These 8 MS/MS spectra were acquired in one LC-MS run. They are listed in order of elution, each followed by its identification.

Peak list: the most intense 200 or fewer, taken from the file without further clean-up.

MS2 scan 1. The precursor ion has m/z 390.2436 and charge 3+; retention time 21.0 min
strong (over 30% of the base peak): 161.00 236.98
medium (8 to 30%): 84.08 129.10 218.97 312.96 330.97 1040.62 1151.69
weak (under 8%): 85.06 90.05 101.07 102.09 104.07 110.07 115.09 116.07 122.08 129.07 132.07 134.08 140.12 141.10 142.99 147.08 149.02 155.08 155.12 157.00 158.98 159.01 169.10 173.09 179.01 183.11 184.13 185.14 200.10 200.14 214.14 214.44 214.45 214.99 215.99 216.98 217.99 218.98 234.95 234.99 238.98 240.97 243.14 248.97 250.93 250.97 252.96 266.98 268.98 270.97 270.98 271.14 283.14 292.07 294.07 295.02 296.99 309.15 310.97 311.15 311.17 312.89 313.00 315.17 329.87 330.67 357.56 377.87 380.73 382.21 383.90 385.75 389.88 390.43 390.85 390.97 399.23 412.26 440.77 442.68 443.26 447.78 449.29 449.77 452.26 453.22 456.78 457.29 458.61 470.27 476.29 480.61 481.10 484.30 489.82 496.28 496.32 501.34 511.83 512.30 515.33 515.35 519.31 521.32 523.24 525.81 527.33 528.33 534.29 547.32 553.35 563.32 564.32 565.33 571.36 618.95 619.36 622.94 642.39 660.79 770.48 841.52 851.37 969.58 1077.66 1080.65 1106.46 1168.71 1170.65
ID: KAGAAKAKKPAGA
ID confidence: 90%
Assignments: 84.08 (immonium K-NH3) | 90.05 (y1) | 129.07 (y2-H2O) | 147.08 (y2) | 183.11 (b2-NH3) | 200.10 (y3-H2O) | 200.14 (b2) | 311.17 (b4-NH3) | 315.17 (y4) | 382.21 (b5-NH3) | 385.75 (y8²⁺) | 399.23 (b5) | 443.26 (y5) | 456.78 (y10²⁺) | 511.83 (b11²⁺) | 512.30 (y12-NH3²⁺) | 527.33 (b6) | 528.33 (b6+i) | 571.36 (y6) | 642.39 (y7) | 770.48 (y8) | 841.52 (y9) | 969.58 (y11) | 1040.62 (y12) | 1168.71 (precursor)

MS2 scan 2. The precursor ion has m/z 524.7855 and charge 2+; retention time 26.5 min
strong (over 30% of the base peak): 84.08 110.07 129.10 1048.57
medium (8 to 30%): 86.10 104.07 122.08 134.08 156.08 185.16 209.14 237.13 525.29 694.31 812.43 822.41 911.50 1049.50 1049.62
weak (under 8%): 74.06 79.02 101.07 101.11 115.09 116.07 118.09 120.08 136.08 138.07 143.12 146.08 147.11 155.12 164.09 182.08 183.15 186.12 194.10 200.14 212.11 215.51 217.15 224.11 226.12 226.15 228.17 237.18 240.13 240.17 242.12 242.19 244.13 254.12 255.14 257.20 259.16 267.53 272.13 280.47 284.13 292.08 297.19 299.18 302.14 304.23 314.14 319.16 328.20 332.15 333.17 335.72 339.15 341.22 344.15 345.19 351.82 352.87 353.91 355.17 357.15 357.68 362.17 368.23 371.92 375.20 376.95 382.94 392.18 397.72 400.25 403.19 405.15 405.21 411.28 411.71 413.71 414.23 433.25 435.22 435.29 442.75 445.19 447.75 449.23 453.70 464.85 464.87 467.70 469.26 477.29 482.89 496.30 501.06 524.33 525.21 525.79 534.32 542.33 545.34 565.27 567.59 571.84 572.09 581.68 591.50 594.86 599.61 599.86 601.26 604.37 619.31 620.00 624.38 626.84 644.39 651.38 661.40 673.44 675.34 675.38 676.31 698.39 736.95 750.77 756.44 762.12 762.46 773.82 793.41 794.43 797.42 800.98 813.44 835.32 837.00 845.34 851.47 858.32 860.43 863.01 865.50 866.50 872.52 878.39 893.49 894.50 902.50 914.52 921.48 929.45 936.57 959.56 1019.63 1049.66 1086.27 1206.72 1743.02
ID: HVNSRISVH
ID confidence: 90%
Assignments: 86.10 (immonium L/I) | 110.07 (immonium H) | 138.07 (y1-H2O) | 156.08 (y1) | 209.14 (a2) | 237.13 (b2) | 255.14 (y2) | 333.17 (b3-H2O) | 397.72 (b7²⁺) | 698.39 (y6) | 794.43 (b7) | 812.43 (y7) | 813.44 (y7+i) | 865.50 (a8) | 866.50 (a8+i) | 893.49 (b8) | 894.50 (b8+i) | 911.50 (y8) | 1048.57 (precursor)

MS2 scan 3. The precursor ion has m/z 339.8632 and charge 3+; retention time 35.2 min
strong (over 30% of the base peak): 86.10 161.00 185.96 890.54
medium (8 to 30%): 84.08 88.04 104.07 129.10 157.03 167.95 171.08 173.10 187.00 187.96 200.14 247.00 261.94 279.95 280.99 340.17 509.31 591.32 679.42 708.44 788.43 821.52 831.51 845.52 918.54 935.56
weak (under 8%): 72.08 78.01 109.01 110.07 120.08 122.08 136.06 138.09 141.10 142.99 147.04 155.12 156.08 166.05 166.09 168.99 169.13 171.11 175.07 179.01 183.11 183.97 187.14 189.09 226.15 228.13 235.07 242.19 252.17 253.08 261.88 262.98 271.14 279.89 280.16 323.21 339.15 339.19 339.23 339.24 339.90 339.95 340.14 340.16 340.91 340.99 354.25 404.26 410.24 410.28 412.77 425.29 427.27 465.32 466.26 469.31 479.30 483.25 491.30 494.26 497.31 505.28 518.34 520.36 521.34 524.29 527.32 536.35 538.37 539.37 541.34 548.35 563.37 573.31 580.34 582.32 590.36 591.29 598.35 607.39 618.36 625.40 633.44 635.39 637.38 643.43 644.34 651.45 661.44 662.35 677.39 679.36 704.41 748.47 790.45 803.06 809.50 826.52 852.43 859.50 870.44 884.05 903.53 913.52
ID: NIKAPKISM[+15.9949]
ID confidence: 90%
Assignments: 84.08 (immonium K-NH3) | 86.10 (immonium L/I) | 166.05 (y1) | 189.09 (y2-CH4SO) | 200.14 (a2) | 228.13 (b2) | 235.07 (y2-H2O) | 253.08 (y2) | 410.24 (b4-NH3) | 427.27 (b4) | 494.26 (y4) | 527.32 (y5-CH4SO) | 573.31 (y5-H2O) | 591.32 (y5) | 598.35 (y6-CH4SO) | 635.39 (b6-NH3) | 644.34 (y6-H2O) | 662.35 (y6) | 748.47 (b7-NH3) | 790.45 (y7) | 903.53 (y8)

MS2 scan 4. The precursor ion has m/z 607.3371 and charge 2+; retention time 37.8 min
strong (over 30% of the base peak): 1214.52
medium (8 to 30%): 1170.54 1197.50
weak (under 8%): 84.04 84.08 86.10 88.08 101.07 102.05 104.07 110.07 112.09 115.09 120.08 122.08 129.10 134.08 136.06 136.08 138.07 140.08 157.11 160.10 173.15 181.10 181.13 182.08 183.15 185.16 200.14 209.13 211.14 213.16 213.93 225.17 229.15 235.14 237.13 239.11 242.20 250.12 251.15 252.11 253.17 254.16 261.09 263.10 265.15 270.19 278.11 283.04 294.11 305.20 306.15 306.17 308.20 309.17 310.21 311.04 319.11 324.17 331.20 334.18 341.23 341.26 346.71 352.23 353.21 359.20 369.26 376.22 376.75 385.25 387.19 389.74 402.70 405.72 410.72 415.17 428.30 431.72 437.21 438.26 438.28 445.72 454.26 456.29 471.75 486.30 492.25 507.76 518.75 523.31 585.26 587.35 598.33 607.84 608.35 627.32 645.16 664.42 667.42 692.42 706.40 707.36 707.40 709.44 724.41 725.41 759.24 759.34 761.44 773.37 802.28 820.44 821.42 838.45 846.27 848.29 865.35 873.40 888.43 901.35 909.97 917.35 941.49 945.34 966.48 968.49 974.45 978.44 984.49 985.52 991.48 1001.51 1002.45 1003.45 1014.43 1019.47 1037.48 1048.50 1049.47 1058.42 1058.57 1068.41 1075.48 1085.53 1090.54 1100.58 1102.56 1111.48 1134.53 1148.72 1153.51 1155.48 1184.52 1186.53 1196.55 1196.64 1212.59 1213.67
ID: LVYNHTTRPL
ID confidence: 90%
Assignments: 86.10 (immonium L/I) | 110.07 (immonium H) | 112.09 (immonium R-NH3) | 136.08 (immonium Y) | 185.16 (a2) | 211.14 (y2-H2O) | 213.16 (b2) | 229.15 (y2) | 376.22 (b3) | 385.25 (y3) | 410.72 (y7-H2O²⁺) | 486.30 (y4) | 492.25 (y8-H2O²⁺) | 587.35 (y5) | 598.33 (precursor-H2O²⁺) | 627.32 (b5) | 706.40 (y6-H2O) | 707.40 (y6-H2O+i) | 724.41 (y6) | 725.41 (y6+i) | 820.44 (y7-H2O) | 821.42 (y7-NH3) | 838.45 (y7) | 968.49 (b8-NH3) | 984.49 (y8-NH3) | 985.52 (b8) | 1001.51 (y8) | 1100.58 (y9) | 1213.67 (precursor)

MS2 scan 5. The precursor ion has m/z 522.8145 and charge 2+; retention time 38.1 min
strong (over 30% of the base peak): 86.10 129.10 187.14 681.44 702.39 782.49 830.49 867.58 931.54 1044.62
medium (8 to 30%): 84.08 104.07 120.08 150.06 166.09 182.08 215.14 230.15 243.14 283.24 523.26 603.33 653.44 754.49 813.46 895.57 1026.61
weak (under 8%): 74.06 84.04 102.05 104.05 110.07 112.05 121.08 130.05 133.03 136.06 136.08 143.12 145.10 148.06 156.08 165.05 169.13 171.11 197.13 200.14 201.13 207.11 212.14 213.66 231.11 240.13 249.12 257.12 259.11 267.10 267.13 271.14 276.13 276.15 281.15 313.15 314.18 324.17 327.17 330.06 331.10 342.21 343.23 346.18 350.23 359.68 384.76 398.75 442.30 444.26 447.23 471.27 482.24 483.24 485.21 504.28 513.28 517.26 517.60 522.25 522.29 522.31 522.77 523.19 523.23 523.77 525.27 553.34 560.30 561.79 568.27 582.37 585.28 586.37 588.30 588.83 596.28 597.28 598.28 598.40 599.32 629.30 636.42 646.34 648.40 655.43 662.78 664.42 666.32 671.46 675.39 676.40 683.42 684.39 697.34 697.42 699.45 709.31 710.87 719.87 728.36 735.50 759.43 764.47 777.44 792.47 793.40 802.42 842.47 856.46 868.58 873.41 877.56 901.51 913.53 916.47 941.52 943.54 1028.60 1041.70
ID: ITKVRTPVM
ID confidence: 99%
Assignments: 74.06 (immonium T) | 84.08 (immonium K-NH3) | 86.10 (immonium L/I) | 104.05 (immonium M) | 150.06 (y1) | 187.14 (a2) | 197.13 (b2-H2O) | 212.14 (internal TK-H2O) | 215.14 (b2) | 230.15 (internal TK) | 343.23 (b3) | 346.18 (y3) | 350.23 (b6²⁺) | 398.75 (b7²⁺) | 442.30 (b4) | 447.23 (y4) | 598.40 (b5) | 603.33 (y5) | 671.46 (a6) | 681.44 (b6-H2O) | 684.39 (y6-H2O) | 699.45 (b6) | 702.39 (y6) | 813.46 (y7-NH3) | 830.49 (y7) | 867.58 (a8) | 868.58 (a8+i) | 877.56 (b8-H2O) | 895.57 (b8) | 913.53 (y8-H2O) | 931.54 (y8) | 1044.62 (precursor)

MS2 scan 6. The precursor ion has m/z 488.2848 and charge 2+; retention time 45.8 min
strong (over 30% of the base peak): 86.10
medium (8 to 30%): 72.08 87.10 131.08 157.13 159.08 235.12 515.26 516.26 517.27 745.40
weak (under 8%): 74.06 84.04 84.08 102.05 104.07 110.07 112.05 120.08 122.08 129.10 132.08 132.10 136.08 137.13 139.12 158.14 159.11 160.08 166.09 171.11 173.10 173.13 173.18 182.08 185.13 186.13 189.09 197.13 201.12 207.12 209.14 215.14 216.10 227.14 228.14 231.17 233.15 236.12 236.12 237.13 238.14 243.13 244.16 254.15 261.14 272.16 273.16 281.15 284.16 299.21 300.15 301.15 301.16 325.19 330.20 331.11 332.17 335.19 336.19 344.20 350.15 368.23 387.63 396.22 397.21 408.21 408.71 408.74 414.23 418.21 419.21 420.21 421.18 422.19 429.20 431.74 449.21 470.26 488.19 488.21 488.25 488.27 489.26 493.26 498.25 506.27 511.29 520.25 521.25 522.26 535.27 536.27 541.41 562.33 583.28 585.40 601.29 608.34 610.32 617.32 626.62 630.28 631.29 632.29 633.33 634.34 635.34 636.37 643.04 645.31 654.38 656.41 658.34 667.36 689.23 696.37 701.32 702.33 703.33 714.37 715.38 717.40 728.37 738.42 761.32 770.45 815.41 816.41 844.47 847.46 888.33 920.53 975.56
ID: KGIDPPHVL
ID confidence: 98%
Assignments: 72.08 (immonium V) | 84.08 (immonium K-NH3) | 86.10 (immonium L/I) | 87.10 (immonium L/I+i) | 110.07 (immonium H) | 132.10 (y1) | 231.17 (y2) | 299.21 (b3) | 332.17 (internal PPH) | 368.23 (y3) | 396.22 (b4-H2O) | 397.21 (b4-NH3) | 414.23 (b4) | 511.29 (b5) | 562.33 (y5) | 608.34 (b6) | 717.40 (a7) | 728.37 (b7-NH3) | 745.40 (b7) | 844.47 (b8) | 847.46 (y8) | 975.56 (precursor)

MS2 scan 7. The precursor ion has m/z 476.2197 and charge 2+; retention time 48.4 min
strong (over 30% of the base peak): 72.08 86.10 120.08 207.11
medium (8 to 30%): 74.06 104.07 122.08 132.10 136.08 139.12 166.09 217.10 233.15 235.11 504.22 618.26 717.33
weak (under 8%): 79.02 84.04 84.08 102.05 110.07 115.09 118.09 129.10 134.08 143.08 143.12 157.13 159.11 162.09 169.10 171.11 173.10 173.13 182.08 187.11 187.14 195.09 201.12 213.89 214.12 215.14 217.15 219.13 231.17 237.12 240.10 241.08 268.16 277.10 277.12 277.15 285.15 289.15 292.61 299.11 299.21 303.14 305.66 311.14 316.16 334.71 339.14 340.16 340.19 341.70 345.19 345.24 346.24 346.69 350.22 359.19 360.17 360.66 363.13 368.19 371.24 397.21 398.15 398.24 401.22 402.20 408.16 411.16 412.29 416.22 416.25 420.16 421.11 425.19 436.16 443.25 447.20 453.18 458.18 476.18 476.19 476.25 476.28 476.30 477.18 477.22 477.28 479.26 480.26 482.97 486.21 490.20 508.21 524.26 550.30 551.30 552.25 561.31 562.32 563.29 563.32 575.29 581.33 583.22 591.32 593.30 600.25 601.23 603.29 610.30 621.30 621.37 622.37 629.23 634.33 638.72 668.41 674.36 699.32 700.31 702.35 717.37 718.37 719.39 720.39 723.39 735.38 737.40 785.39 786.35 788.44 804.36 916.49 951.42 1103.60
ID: FSVNGSGHF
ID confidence: 99%
Assignments: 72.08 (immonium V) | 110.07 (immonium H) | 120.08 (immonium F) | 159.11 (internal SV-CO) | 166.09 (y1) | 169.10 (internal SV-H2O) | 187.11 (internal SV) | 195.09 (internal GH) | 207.11 (a2) | 214.12 (internal VN) | 217.10 (b2-H2O) | 235.11 (b2) | 303.14 (y2) | 316.16 (b3-H2O) | 339.14 (internal GSGH) | 360.17 (y3) | 447.20 (y4) | 486.21 (y5-H2O) | 504.22 (y5) | 600.25 (y6-H2O) | 601.23 (y6-NH3) | 618.26 (y6) | 699.32 (y7-H2O) | 700.31 (y7-NH3) | 717.33 (y7) | 786.35 (b8) | 804.36 (y8)

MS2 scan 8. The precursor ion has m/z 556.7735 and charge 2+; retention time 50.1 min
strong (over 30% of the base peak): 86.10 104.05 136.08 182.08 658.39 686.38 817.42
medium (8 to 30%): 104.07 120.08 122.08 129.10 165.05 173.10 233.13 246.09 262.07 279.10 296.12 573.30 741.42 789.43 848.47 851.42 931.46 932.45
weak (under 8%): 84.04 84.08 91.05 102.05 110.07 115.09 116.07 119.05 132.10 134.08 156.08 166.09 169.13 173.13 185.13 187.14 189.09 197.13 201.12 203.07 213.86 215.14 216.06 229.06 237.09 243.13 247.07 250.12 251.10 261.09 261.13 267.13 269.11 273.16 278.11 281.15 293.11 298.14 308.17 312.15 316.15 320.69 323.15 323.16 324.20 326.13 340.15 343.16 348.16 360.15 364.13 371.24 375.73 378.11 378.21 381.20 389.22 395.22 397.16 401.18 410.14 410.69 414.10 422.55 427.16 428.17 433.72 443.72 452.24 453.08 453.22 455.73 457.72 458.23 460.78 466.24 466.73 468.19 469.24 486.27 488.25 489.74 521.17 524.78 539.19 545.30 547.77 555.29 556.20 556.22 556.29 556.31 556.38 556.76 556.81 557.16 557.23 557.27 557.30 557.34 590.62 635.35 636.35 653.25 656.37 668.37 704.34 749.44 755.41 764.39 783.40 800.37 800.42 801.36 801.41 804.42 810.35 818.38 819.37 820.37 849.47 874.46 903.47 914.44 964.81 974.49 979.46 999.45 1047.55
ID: ITRDSIMNY
ID confidence: 99%
Assignments: 86.10 (immonium L/I) | 104.05 (immonium M) | 136.08 (immonium Y) | 173.13 (internal SI-CO) | 182.08 (y1) | 187.14 (a2) | 197.13 (b2-H2O) | 201.12 (internal SI) | 203.07 (internal DS) | 215.14 (b2) | 246.09 (internal MN) | 278.11 (y2-H2O) | 279.10 (y2-NH3) | 296.12 (y2) | 298.14 (internal DSI-H2O) | 316.15 (internal DSI) | 371.24 (b3) | 410.14 (y3-NH3) | 427.16 (y3) | 428.17 (y3+i) | 457.72 (b8-NH3²⁺) | 466.24 (b8²⁺) | 469.24 (b4-NH3) | 486.27 (b4) | 545.30 (a5) | 547.77 (precursor-H2O²⁺) | 573.30 (b5) | 658.39 (a6) | 668.37 (b6-H2O) | 686.38 (b6) | 789.43 (a7) | 817.42 (b7) | 903.47 (a8) | 914.44 (b8-NH3) | 931.46 (b8) | 999.45 (y8)

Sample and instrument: Species listed for the study: Homo sapiens and Human immunodeficiency virus 1. Sample conditions: strain: CD4.221-C*12:02; material: B lymphoblastoid cells; treatment: HIV-1 NL4-3 infection; genotype: virus wild type; time: 3 days post infection; extract: HLA class I peptides (W6/32 immunoprecipitation); fraction: even fraction pool. Keep in mind that nobody digested this sample with a protease before measuring it. Which instrument? Q Exactive HF.